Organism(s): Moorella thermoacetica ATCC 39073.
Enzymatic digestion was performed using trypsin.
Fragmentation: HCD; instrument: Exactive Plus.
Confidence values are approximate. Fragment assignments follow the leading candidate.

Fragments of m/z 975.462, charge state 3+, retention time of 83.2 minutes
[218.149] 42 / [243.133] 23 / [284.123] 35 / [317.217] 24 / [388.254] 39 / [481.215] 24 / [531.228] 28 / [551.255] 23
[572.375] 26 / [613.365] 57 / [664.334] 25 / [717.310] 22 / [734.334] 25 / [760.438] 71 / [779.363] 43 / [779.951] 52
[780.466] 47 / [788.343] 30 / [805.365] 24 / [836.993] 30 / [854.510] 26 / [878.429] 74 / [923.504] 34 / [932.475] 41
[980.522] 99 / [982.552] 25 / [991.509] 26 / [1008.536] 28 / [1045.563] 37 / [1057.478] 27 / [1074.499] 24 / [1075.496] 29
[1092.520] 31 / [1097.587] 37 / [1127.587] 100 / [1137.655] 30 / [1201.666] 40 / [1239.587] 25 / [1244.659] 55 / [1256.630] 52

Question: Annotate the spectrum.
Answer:
- 1127.587: y11
- 980.522: y10
- 760.438: y8
- 1256.630: y12
- 218.149: y2
- 388.254: y4
- 923.504: y9
- 1092.520: b11
- 788.343: b8-NH3
- 1075.496: b11-NH3
- 531.228: b6-NH3
- 572.375: y6
- 734.334: b7
- 664.334: y13^2+
- 1239.587: b12
- 805.365: b8
- 481.215: b10-H2O^2+
- 317.217: y3
- 1074.499: b11-H2O
- 717.310: b7-NH3

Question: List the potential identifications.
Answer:
1. QGHGPAWASSLFEDNAEFGYGMALAVAK (confident, 99%)

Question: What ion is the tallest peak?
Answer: Peak at m/z 1127.587, assigned y11: the last 11 residues (FGYGMALAVAK), charge 1+.

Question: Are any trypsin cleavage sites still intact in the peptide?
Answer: None.

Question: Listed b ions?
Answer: b7, b8, b11 and b12.